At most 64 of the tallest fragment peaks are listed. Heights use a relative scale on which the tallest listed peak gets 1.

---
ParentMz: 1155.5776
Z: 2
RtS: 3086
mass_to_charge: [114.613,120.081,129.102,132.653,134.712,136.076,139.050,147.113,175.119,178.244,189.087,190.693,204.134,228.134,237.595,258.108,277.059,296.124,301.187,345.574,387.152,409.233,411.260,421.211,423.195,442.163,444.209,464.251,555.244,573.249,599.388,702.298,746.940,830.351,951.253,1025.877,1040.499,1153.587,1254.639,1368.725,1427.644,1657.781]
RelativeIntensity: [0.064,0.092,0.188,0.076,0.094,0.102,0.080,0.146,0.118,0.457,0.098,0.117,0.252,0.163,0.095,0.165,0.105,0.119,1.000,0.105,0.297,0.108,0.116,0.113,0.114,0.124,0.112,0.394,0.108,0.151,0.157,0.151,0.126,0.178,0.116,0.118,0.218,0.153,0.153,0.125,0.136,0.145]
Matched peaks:
mz,ion
147.113,y1
204.134,y2
301.187,y3
464.251,y4
1040.499,y9
1153.587,y10
1254.639,y11
444.209,b4
573.249,b5
702.298,b6
830.351,b7
129.102,y1-H2O
555.244,b5-H2O
189.087,a2
228.134,VQ internal
258.108,QE internal
387.152,QEE internal
136.076,imm. Y
Likeliest peptide: TDVQEEQILTIYGEVQYPGK
Certainty: 99%
Other contenders: none
Modified residues: none
Theoretical neutral mass: 2309.1427 Da
Precursor mass error: -0.9 ppm
Share of listed intensity explained: 57%
Backbone bonds with an ion: 11 of 19
Precursor neutral mass: 2309.141 Da

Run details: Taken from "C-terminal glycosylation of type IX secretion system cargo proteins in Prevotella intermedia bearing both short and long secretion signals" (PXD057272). Sample source (organism): Prevotella intermedia ATCC 25611 = DSM 20706. Conditions of this sample: strain: ATCC 25611; medium: brain-heart infusion and tryptic soy broth with hemin, vitamin K and cysteine; time: 24 h growth. Protein digestion was performed with trypsin. Spectrometer: Orbitrap Fusion Lumos.